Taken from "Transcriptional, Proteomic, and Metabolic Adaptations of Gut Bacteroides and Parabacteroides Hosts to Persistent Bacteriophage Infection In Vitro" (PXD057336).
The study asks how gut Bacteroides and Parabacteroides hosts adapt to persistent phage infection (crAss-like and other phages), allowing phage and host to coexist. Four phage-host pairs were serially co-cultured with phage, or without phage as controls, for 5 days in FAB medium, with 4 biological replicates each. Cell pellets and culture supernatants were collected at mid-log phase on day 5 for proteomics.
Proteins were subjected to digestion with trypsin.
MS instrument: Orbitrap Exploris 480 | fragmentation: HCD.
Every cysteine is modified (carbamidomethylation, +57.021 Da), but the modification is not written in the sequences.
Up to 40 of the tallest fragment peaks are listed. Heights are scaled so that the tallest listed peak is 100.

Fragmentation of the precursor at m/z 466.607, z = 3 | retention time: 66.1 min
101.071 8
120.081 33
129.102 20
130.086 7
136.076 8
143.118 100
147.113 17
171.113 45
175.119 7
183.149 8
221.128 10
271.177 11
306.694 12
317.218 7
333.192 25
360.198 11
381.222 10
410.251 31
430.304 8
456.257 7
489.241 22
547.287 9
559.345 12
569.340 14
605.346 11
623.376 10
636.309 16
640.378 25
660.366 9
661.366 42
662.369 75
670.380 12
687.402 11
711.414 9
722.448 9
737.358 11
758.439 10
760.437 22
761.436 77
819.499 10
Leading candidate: AIRDLAAQELGLK - very high
Mods: none
Calculated monoisotopic mass: 1396.8038 Da
Share of listed intensity explained: 21%
Bond coverage: 8 of 12
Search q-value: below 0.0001
Neutral mass: 1396.799 Da
Residues the ladder does not order: A1-D4, G11-L12
Marked peaks: 640.378: b(6), 129.102: y(1)-18, 147.113: y(1), 569.340: b(5), 559.345: y(5), 670.380: y(6)-17, 687.402: y(6), 758.439: y(7), 711.414: b(7), 101.071: immonium Q, 430.304: y(4), 456.257: b(4), 130.086: y(1)-17, 317.218: y(3)
Probably co-isolated: KDVFGITFEQGR (3+), giving 175.119: y(1), 360.198: y(3), 489.241: y(4), 547.287: b(5), 636.309: y(5), 737.358: y(6)